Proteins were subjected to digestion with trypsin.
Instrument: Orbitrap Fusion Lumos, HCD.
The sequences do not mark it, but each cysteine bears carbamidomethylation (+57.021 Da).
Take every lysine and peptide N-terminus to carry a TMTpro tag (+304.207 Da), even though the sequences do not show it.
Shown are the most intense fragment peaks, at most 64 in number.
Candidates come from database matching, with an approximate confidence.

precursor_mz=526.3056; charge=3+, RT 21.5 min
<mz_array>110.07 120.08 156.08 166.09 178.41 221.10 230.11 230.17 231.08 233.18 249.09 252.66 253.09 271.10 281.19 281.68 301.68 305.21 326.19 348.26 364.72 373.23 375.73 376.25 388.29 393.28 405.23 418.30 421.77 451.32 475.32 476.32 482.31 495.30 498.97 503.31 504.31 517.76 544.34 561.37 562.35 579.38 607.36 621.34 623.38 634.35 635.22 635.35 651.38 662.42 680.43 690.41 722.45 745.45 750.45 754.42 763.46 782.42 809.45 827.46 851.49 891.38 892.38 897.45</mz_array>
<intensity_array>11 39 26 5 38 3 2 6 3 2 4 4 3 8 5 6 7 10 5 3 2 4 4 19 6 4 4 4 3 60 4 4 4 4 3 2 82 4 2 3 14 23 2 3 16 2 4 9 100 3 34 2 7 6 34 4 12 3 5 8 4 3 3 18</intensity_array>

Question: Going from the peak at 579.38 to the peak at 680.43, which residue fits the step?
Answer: gap=101.05; residue=threonine (T); residue mass=101.05

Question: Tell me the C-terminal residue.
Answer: The residue is lysine (K).

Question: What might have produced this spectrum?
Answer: AQFVM[Oxidation]TQK - 99%

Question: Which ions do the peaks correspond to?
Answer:
  120.08 immonium F
  221.10 internal M[Oxidation]T-28
  230.11 internal TQ
  231.08 internal M[Oxidation]T-18
  249.09 internal M[Oxidation]T
  281.68 y2-17^2
  305.21 cleaved tag
  348.26 a1
  376.25 b1
  405.23 y4-18^2
  451.32 y1
  476.32 a2
  504.31 b2
  561.37 y2-18
  562.35 y2-17
  579.38 y2
  623.38 a3
  634.35 b3-17
  651.38 b3
  662.42 y3-18
  680.43 y3
  722.45 a4
  750.45 b4
  763.46 y4-64
  809.45 y4-18
  827.46 y4

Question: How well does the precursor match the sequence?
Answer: Against the calculated m/z of 526.3053, the error is +0.6 ppm.

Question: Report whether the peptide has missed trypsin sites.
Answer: None.

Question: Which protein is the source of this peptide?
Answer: Telomere length regulation protein TEL2 homolog (TELO2, Q9Y4R8), residues 295 to 302.

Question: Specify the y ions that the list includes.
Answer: y1, y2, y3 and y4.